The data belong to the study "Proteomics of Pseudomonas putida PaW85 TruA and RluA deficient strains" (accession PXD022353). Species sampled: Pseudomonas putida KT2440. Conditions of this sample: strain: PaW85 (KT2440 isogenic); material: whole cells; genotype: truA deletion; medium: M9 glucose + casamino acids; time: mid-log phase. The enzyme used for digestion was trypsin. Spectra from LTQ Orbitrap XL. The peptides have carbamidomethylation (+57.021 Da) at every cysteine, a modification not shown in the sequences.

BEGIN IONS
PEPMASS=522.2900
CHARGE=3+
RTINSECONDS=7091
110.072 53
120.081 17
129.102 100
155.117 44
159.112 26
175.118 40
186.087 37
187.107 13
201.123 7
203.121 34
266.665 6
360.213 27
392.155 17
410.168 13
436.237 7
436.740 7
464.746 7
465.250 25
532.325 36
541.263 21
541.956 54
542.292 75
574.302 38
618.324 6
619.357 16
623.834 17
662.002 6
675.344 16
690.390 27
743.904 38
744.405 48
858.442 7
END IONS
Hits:
  KRYDALQASPLFR	strong
Mods: none; Calculated monoisotopic mass: 1563.8522 Da; Bond coverage: 4 of 12; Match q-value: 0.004; Organism: Pseudomonas putida
Peak assignments: 175.118 -> y1 +R, 532.325 -> y4 +PLF, 266.665 -> y4^2, 619.357 -> y5 +S, 690.390 -> y6 +A, 858.442 -> b7-17, 464.746 -> b8-18^2, 465.250 -> b8-17^2, 120.081 -> F immonium